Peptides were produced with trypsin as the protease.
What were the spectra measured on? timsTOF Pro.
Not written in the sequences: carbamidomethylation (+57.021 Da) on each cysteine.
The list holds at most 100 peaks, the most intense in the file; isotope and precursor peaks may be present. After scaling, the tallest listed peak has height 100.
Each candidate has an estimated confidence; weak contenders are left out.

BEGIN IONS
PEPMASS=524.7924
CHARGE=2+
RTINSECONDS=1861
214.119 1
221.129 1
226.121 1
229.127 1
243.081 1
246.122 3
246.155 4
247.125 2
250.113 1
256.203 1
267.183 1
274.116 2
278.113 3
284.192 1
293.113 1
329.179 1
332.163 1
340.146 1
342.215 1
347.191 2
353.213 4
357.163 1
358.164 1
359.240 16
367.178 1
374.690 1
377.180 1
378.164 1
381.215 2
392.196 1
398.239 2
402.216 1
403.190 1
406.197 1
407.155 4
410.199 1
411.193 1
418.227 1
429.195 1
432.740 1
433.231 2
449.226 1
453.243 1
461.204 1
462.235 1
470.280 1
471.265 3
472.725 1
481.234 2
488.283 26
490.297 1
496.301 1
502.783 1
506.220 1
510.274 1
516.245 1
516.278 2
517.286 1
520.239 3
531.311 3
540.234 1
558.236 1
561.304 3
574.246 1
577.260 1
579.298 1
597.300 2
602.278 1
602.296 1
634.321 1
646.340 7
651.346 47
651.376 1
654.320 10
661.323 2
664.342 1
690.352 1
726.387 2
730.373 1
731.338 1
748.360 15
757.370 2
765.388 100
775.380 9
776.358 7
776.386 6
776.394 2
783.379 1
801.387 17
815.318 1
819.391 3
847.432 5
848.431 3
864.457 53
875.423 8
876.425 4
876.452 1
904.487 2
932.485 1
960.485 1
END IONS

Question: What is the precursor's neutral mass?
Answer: Result 1047.570 Da; calc: (m/z − 1.00728) × 2.

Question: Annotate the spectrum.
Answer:
y2 +AR: 246.155
y3 +I: 359.240
y4 +E: 488.283
y5 +Y: 651.346
y6 +N: 765.388
y7 +V: 864.457
b4: 398.239
b5 +Y: 561.304
b6 +E: 690.352
y2-NH3: 229.127
y3-NH3: 342.215
y5-NH3: 634.321
y6-NH3: 748.360
y7-NH3: 847.432
b4-NH3: 381.215
a3: 256.203
prec-NH3++: 516.278
int. VN: 214.119
int. NY: 278.113
int. YE: 293.113
int. VNY: 377.180
int. YEI: 406.197
int. NYE: 407.155
int. VNYE: 506.220
int. NYEI: 520.239
y7-NH3 isotope: 848.431

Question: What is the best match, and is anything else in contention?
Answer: ALVNYEIAR - 99%

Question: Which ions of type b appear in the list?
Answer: b4, b5 and b6.